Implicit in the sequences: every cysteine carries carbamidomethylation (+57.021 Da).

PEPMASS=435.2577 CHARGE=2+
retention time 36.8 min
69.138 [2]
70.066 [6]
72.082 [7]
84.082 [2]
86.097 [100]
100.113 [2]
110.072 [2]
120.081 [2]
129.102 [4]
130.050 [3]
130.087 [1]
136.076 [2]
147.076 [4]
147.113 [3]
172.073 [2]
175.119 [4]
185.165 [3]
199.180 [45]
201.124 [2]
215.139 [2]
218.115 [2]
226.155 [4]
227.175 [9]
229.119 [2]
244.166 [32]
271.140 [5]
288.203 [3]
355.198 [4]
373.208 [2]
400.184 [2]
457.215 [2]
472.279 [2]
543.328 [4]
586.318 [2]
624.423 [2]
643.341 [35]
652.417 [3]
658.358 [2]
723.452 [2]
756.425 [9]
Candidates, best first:
#1 LLGNVEPK, probability 0.99
PTMs: none
Chemical formula: C39H68N10O12
Theoretical neutral mass: 868.5018 Da
Precursor mass error: -1.1 ppm
Intensity explained: 87%
Cleavages seen: 7 of 7
Protein: 3-oxoacyl-[acyl-carrier-protein] synthase 2 (fabF, A0ABX6EIP6)
Observed mass: 868.501 Da
Interpreted peaks: 147.113 = y1 +K, 244.166 = y2 +P, 373.208 = y3 +E, 472.279 = y4 +V, 586.318 = y5 +N, 643.341 = y6 +G, 756.425 = y7 +L, 227.175 = b2 +LL, 129.102 = y1-18, 130.087 = y1-17, 226.155 = y2-18, 355.198 = y3-18, 199.180 = a2, 172.073 = int GN, 201.124 = int VE-28, 229.119 = int VE, 271.140 = int GNV, 400.184 = int GNVE, 70.066 = imm(P), 72.082 = imm(V), 84.082 = imm(K-17), 86.097 = imm(L/I)

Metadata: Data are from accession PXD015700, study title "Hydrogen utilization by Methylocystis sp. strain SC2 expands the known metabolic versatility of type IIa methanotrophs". Organism of origin: Methylocystis hydrogenophila. Conditions of this sample: strain: SC2; material: cells. The protein sample was treated with trypsin for digestion. The peptides were measured on Q Exactive.